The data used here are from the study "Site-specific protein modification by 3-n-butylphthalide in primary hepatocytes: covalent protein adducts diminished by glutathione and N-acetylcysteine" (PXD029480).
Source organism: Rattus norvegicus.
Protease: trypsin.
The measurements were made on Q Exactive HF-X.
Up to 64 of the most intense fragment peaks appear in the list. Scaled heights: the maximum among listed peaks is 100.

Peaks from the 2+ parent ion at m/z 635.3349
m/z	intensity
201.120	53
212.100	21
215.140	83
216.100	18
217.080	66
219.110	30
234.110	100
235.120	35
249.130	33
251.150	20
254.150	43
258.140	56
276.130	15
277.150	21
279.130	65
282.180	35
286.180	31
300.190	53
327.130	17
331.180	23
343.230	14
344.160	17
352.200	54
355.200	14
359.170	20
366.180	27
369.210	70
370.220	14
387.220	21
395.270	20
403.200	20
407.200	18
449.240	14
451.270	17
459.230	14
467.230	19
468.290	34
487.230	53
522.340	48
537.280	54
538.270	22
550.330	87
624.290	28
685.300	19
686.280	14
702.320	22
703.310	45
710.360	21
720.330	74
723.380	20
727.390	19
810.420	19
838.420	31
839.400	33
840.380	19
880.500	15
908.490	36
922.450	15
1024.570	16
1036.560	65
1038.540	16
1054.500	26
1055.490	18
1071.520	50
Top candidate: VVTIHPGGFQTN
Estimated probability: 70%
Other contenders: nothing close
Assignments: y2-H2O 216.100, y2-NH3 217.080, y2 234.110, b3-H2O 282.180, b3 300.190, y3-H2O 344.160, int TIH 352.200, int PGGF 359.170, b4-H2O 395.270, int PGGFQ 487.230, a5 522.340, b5 550.330, y7-H2O 702.320, y7-NH3 703.310, y7 720.330, y8-NH3 840.380, a9 880.500, b9 908.490, b10 1036.560, y10-NH3 1054.500, y10 1071.520